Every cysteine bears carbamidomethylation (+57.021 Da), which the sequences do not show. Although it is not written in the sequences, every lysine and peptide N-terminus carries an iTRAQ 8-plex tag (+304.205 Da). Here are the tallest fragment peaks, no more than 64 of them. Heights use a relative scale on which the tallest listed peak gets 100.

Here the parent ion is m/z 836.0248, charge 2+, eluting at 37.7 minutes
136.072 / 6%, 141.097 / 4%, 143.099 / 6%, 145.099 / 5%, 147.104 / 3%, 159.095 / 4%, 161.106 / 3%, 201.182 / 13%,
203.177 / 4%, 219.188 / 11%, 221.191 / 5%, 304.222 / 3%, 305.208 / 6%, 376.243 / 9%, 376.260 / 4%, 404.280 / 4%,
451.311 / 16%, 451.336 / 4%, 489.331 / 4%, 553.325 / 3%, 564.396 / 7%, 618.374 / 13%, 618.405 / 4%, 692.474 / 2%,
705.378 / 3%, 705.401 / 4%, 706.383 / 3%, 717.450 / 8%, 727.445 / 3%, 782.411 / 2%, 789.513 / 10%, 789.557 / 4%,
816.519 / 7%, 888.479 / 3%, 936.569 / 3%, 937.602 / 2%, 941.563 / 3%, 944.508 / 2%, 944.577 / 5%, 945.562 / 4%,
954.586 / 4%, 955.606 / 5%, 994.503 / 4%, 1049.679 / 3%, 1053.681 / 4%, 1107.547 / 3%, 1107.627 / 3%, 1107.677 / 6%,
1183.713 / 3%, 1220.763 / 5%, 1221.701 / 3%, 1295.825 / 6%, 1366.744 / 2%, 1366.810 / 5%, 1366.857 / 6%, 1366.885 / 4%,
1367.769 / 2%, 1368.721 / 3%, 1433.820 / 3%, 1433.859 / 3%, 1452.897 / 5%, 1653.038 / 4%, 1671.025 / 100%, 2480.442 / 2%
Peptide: ALEVVQYIK
Confidence in the match: confident
Runners-up: none in contention
Mods: only the fixed ones
Chemical formula: C64[13C]14H131N17[15N]2O20
Theoretical neutral mass: 1670.0228 Da
Mass error: +7.3 ppm
Intensity explained: 45%
Annotated peaks: b1 376.243, y1 451.311, b2 489.331, y2 564.396, b3 618.374, b4 717.450, b5 816.519, b6 944.577, y5 954.586, y6 1053.681, b7 1107.627, precursor 1671.025

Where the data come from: The sample originates from Arachis hypogaea. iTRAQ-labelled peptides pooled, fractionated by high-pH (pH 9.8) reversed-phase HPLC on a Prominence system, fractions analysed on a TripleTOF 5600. Digestion was done with trypsin. Instrument | TripleTOF 5600.